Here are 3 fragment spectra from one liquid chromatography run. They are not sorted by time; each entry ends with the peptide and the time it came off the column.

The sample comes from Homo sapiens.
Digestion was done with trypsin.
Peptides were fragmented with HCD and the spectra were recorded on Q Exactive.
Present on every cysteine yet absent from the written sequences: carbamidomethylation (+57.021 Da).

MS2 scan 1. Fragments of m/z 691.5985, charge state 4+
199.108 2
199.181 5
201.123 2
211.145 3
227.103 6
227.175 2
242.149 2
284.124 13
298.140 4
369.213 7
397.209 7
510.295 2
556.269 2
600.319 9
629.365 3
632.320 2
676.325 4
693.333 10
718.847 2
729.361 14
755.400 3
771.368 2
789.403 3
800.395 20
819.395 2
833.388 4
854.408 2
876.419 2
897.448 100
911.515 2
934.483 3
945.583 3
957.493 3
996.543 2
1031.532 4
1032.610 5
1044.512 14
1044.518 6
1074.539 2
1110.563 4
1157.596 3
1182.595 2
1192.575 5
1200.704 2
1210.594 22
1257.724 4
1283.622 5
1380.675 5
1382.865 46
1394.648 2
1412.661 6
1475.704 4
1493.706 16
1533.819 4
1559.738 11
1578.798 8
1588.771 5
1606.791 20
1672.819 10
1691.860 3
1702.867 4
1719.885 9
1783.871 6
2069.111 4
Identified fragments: 600.319 y4, 729.361 y5 +E, 800.395 y6 +A, 897.448 y7 +P, 1044.512 y8 +F, 1157.596 y9 +L, 957.493 y16^2, 211.145 b2 +PL, 369.213 b4 +SA, 556.269 b10^2, 1210.594 b11 +V, 718.847 b13^2 +PE, 1493.706 b14 +G, 1606.791 b15 +L, 1719.885 b16 +L, 1192.575 b11-18, 1475.704 b14-18, 1588.771 b15-18, 1702.867 b16-17, 1182.595 a11, 1578.798 a15, 199.108 int(PE-28), 199.181 int(LL-28), 201.123 int(LS), 227.103 int(PE), 227.175 int(LL), 284.124 int(PEG), 298.140 int(PAE), 397.209 int(PEGL), 510.295 int(PEGLL)
Peptide candidates: {"PLSAEKHSCTVPEGLLFPAEYYVR": "very high"}
Eluted at 34.5 min

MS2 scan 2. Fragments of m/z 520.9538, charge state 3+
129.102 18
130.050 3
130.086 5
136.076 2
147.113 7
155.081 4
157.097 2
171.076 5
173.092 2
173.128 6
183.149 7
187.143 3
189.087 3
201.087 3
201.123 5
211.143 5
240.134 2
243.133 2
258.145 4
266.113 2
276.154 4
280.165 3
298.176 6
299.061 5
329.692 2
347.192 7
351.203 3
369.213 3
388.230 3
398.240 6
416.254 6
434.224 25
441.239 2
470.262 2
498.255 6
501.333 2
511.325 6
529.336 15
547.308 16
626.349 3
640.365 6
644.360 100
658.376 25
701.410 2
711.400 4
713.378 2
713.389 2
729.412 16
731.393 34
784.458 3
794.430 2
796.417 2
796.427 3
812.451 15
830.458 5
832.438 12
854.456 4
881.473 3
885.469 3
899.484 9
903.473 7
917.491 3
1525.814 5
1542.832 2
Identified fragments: 147.113 y1 +K, 276.154 y2 +E, 347.192 y3 +A, 434.224 y4 +S, 547.308 y5 +L, 644.360 y6 +P, 731.393 y7 +S, 832.438 y8 +T, 903.473 y9 +A, 416.254 b4, 529.336 b5 +L, 658.376 b6 +E, 329.692 b6^2, 729.412 b7 +A, 830.458 b8 +T, 917.491 b9 +S, 129.102 y1-18, 130.086 y1-17, 258.145 y2-18, 626.349 y6-18, 713.378 y7-18, 885.469 y9-18, 398.240 b4-18, 511.325 b5-18, 640.365 b6-18, 711.400 b7-18, 812.451 b8-18, 899.484 b9-18, 155.081 int(AT-18), 171.076 int(TS-18), 173.092 int(AT), 173.128 int(SL-28), 183.149 int(PL-28), 189.087 int(TS), 201.087 int(EA), 201.123 int(SL), 211.143 int(PL), 243.133 int(LE), 280.165 int(SPL-18), 298.176 int(SPL), 369.213 int(PLSA), 498.255 int(PLSAE)
Peptide candidates: {"KSLSLEATSPLSAEK": "very high"}
Eluted at 25.6 min

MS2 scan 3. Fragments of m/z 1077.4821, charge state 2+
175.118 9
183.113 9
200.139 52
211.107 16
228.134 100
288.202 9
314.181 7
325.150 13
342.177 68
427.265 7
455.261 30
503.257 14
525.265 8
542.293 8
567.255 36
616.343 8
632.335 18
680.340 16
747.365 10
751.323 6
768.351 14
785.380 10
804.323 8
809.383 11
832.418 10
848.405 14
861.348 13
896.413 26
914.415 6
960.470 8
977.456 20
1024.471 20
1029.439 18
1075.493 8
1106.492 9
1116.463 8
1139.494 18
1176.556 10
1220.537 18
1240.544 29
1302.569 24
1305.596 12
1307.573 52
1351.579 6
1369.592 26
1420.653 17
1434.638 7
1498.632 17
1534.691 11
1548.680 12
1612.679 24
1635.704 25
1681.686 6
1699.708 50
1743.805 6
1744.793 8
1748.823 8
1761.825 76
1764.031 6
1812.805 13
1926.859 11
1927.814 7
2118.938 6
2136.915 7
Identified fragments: 567.255 y5, 680.340 y6 +I, 809.383 y7 +E, 896.413 y8 +S, 1024.471 y9 +Q, 1139.494 y10 +D, 1240.544 y11 +T, 1369.592 y12 +E, 1498.632 y13 +E, 1612.679 y14 +N, 1699.708 y15 +S, 1812.805 y16 +L, 228.134 b2 +NL, 342.177 b3 +N, 455.261 b4 +L, 542.293 b5 +S, 785.380 b7 +NE, 914.415 b8 +E, 1743.805 b15, 503.257 y5-64, 616.343 y6-64, 832.418 y8-64, 960.470 y9-64, 1075.493 y10-64, 1176.556 y11-64, 1305.596 y12-64, 1351.579 y12-18, 1434.638 y13-64, 1548.680 y14-64, 1635.704 y15-64, 1681.686 y15-18, 211.107 b2-17, 325.150 b3-17, 525.265 b5-17, 768.351 b7-17, 200.139 a2, 314.181 a3, 427.265 a4
Peptide candidates: {"NLNLSNEETDQSEIRM[Oxidation]SGT": "very high"}
Eluted at 26.2 min